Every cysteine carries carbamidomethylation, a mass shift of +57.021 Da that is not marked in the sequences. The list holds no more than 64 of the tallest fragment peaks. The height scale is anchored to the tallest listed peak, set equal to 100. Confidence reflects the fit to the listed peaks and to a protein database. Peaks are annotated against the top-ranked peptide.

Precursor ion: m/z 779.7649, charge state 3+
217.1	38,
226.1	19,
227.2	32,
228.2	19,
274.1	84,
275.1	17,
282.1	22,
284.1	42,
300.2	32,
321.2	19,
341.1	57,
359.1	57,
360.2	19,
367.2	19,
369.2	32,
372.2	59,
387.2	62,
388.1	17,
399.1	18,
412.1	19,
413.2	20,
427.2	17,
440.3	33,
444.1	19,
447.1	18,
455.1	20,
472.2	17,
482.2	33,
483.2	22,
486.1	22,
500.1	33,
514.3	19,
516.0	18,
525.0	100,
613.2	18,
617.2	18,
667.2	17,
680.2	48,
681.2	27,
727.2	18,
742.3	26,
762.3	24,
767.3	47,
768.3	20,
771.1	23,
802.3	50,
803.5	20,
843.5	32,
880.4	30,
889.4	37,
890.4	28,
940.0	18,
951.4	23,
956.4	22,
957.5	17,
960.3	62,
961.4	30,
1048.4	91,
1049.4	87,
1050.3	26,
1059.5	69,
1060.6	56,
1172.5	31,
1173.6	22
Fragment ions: {"321.2": "y3 +SSK", "680.2": "y6 +PYV", "767.3": "y7 +S", "880.4": "y8 +L", "951.4": "y9 +A", "1048.4": "y10 +P", "762.3": "y15++", "227.2": "b2 +II", "341.1": "b3 +N", "440.3": "b4 +V", "727.2": "b7 +SSI", "681.2": "y6 isotope", "768.3": "y7 isotope"}
Match: IINVSSISGLTGFPALSPYVSSK 0.99
PTMs: none | Explained intensity: 22% | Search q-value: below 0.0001 | From protein: Uncharacterized oxidoreductase YusZ (yusZ, P37959) | Species: Bacillus subtilis

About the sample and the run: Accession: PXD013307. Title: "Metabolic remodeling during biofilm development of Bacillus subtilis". Taxon: Bacillus subtilis subsp. subtilis NCIB 3610 = ATCC 6051 = DSM 10. Sample details: strain: NCIB 3610; material: pellicle biofilm cells; time: 32 h. Enzymatic digestion was performed using trypsin. Fragment ions were generated by HCD. Fragment tolerance: 0.5 m/z.